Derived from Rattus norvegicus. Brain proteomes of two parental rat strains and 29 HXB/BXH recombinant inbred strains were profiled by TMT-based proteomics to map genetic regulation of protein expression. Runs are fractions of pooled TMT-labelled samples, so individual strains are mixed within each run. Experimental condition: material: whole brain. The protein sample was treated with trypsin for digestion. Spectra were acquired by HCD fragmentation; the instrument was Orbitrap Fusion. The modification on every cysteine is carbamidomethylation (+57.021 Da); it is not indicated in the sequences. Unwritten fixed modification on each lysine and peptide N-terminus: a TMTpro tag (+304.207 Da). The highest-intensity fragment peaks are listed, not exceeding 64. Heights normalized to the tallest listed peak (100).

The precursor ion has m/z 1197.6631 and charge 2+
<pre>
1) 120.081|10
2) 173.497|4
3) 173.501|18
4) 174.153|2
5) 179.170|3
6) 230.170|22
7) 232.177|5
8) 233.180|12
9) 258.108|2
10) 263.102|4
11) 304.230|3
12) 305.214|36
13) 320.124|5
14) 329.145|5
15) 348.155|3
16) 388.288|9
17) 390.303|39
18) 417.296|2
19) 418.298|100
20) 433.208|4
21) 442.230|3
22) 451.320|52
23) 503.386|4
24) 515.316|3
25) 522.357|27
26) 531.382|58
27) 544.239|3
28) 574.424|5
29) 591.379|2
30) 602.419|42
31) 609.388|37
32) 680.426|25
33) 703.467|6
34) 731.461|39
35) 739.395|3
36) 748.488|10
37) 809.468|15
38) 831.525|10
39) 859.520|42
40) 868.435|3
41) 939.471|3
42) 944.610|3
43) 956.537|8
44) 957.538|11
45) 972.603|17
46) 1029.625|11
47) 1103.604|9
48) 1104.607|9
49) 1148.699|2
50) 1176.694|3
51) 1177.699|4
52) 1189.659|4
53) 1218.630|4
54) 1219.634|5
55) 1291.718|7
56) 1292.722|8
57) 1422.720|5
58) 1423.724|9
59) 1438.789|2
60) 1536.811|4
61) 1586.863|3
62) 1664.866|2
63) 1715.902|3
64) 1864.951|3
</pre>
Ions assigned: 451.320 y1 +K; 522.357 y2 +A; 609.388 y3 +S; 680.426 y4 +A; 809.468 y5 +E; 956.537 y6 +F; 1103.604 y7 +F; 1218.630 y8 +D; 1422.720 y10 +GF; 418.298 b1 +L; 531.382 b2 +L; 602.419 b3 +A; 731.461 b4 +E; 859.520 b5 +Q; 972.603 b6 +L; 1029.625 b7 +G; 1176.694 b8 +F; 1291.718 b9 +D; 1438.789 b10 +F; 591.379 y3-H2O; 390.303 a1; 503.386 a2; 574.424 a3; 703.467 a4; 831.525 a5; 944.610 a6; 1148.699 a8; 258.108 int(EQ); 263.102 int(FD); 320.124 int(GFD); 329.145 int(AEQ); 348.155 int(FEA); 433.208 int(LGFD); 442.230 int(LAEQ); 120.081 immonium F; 305.214 whole tag; 1104.607 y7 isotope; 1177.699 b8 isotope; 1219.634 y8 isotope; 1292.722 b9 isotope
Proposed peptides:
- LLAEQLGFDFFEASAK | 99%
PTMs: only the fixed ones | Calculated monoisotopic mass: 2393.3128 Da | Precursor error: -0.5 ppm | Explained intensity: 82% | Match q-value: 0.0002 | Source protein: Ras-related protein Rab-3B (Rab3b, Q63941) | Protein positions: 152-167 | Taxon: Rattus norvegicus